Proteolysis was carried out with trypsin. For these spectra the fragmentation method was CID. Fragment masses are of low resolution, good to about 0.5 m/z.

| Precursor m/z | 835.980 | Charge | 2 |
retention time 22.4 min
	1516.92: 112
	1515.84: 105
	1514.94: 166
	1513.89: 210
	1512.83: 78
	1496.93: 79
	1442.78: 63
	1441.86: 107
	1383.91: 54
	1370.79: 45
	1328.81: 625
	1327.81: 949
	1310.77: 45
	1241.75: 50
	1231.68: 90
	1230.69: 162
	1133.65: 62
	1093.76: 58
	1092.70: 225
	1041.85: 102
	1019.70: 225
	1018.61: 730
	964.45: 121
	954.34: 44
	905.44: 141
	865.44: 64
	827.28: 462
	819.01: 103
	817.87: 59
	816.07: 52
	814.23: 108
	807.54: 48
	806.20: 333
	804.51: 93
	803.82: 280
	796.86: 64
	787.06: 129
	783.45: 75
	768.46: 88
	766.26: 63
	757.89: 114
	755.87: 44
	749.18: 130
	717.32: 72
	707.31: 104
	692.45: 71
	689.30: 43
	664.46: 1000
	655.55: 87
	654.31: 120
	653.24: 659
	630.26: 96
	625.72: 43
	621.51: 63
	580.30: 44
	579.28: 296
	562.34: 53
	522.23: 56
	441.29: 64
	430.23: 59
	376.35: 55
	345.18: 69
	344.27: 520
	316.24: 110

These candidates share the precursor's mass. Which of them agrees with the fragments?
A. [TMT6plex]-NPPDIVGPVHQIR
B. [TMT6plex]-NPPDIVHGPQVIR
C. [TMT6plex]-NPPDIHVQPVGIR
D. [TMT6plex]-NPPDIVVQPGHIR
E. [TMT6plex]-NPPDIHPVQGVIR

Option: D; peptide: [TMT6plex]-NPPDIVVQPGHIR. The b and y ions that match come to 17 for A, 17 for B, 16 for C, 20 for D and 15 for E.

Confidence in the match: secure
Peak labels: y_12^2 (664.46), y_12 (1327.81), y_9 (1018.61), b_4 (653.24), y_12 iso1 (1328.81), b_1 (344.27), parent-H2O^2 (827.28), y_7 (806.20), y_5 (579.28), y_9 iso1 (1019.70), b_8 (1092.70), y_11 (1230.69), y_8 (905.44), b_5-NH3 or b_12^2 (749.18), b_7 (964.45), b_4 iso1 (654.31), a_1 (316.24), y_6 (707.31), y_11 iso1 (1231.68), b_12 (1496.93), b_2 (441.29), b_6 (865.44), b_5 (766.26), y_10 (1133.65), b_8 iso1 (1093.76), b_11 (1383.91), y_5-NH3 (562.34), y_12-NH3 (1310.77), y_5 iso1 (580.30), y_6-H2O (689.30)